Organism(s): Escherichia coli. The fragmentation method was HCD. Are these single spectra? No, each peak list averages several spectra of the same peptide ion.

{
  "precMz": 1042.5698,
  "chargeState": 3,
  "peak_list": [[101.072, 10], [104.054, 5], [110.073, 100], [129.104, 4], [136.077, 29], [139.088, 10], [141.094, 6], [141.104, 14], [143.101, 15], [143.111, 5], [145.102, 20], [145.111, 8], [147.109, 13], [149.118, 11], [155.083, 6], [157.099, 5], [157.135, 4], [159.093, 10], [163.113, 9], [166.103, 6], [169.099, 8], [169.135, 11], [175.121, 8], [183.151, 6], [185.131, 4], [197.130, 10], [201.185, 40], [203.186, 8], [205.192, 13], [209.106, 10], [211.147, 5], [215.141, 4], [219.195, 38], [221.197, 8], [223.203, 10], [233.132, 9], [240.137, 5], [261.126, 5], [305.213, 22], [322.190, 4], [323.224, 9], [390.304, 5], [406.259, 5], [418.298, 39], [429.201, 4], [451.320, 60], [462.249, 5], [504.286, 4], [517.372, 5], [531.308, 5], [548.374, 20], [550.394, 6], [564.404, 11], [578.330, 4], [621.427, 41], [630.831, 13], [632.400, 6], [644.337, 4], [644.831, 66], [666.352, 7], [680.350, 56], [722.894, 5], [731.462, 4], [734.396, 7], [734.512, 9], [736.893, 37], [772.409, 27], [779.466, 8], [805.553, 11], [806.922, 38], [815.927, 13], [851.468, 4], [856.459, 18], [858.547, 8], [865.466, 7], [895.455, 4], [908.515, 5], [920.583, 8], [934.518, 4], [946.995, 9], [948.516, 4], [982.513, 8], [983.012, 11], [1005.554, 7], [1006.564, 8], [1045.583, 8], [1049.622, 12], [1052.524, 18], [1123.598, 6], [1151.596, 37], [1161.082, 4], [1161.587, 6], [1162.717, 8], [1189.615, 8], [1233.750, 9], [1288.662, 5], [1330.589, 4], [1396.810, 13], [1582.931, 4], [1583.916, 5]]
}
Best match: [iTRAQ8plex]-IC[Carbamidomethyl]GVC[Carbamidomethyl]TGVHALASVYAIEDAIGIK[iTRAQ8plex] (firm, 99%)
PTMs: an iTRAQ 8-plex tag on the N-terminus, carbamidomethylation on C2, carbamidomethylation on C5 and an iTRAQ 8-plex tag on K24 | Elemental formula: C124[13C]14H229N35[15N]2O40S2 | Explained intensity: 61% | Bonds covered: 19 of 23 | From protein: Hydrogenase-1 large chain (hyaB, P0ACD8) | Location: 75-98
Assignments: y1 = 451.320; y2 = 564.404; y3 = 621.427; y4 = 734.512; y5 = 805.553; y6 = 920.583; y7 = 1049.622; y8 = 1162.717; y9 = 1233.750; y10 = 1396.810; y12 = 1582.931; b1 = 418.298; b2 = 578.330; b7 = 1052.524; b8 = 1151.596; b9 = 1288.662; b9^2 = 644.831; b10^2 = 680.350; b11^2 = 736.893; b12^2 = 772.409; b13^2 = 815.927; b14^2 = 865.466; b15^2 = 946.995; b16^2 = 982.513; b19^2 = 1161.082; b13-18^2 = 806.922; b14-18^2 = 856.459; a1 = 390.304; a8 = 1123.598; internal GV-28 = 129.104; internal GV = 157.099; internal AL-28 = 157.135; internal AL = 185.131; internal HA = 209.106; internal HAL = 322.190; internal AIED = 429.201; Imm-H = 110.073; Imm-Y = 136.077; tag ion = 305.213; b16^2 13C = 983.012; b19^2 13C = 1161.587; y12 13C = 1583.916